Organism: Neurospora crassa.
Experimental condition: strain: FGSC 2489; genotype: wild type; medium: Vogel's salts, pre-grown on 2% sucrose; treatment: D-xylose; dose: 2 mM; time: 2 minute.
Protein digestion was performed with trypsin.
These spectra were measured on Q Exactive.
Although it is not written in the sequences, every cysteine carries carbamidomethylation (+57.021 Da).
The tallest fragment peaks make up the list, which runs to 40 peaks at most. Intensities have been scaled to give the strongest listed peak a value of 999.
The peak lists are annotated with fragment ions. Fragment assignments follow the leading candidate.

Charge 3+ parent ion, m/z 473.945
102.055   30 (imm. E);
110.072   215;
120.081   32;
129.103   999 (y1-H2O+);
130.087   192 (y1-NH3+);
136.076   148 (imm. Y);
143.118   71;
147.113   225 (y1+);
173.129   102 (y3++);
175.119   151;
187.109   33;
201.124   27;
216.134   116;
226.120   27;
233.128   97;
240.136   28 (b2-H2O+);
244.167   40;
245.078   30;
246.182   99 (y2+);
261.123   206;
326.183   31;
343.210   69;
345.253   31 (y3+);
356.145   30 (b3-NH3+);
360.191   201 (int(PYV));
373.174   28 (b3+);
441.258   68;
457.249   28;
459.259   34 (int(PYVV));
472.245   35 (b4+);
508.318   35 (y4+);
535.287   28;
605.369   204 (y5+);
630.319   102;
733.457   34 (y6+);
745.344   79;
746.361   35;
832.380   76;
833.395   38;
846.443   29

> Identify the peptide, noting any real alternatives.
KEDVSKKPYVVK
How sure: 0.99

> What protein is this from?
60S ribosomal protein L8 (NCU04779, Q7S630), residues 74 to 85.

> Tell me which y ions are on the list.
y1, y2, y3, y4, y5 and y6.

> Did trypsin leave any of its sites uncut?
2 (after K1 and K6).